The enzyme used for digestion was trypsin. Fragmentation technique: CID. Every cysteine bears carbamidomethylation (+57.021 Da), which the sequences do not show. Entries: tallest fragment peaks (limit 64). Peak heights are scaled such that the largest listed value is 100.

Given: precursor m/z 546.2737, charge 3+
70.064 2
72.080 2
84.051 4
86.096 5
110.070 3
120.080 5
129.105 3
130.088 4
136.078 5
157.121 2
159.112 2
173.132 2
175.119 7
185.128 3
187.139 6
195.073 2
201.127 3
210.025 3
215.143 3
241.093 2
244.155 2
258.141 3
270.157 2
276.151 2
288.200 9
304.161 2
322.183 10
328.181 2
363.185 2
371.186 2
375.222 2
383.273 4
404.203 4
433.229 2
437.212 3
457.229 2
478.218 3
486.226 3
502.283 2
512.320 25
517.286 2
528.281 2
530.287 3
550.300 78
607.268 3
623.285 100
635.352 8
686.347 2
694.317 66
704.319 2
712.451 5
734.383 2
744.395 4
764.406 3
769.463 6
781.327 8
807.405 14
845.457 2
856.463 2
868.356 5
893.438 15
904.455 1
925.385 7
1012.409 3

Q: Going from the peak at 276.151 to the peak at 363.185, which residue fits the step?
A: Here the gap is 87.034, a match for serine (S) with its residue mass of 87.032.

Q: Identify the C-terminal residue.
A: Lysine, written K.

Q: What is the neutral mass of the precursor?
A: Neutral mass = 3 × (m/z − 1.00728) = 1635.799 Da.

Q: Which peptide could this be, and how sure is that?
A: RILELSGSSSEDSEK (near certain, 99%)

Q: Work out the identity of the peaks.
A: y2+ = 276.151 | y3+ = 363.185 | y4+ = 478.218 | y5+ = 607.268 | y7+ = 781.327 | y8+ = 868.356 | y9+ = 925.385 | y10+ = 1012.409 | b3+ = 383.273 | b4+ = 512.320 | b7+ = 769.463 | y1-NH3+ = 130.088 | y2-H2O+ = 258.141 | imm. L/I = 86.096

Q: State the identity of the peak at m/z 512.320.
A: m/z 512.320 represents b4+, namely the first 4 residues (RILE), charge 1+.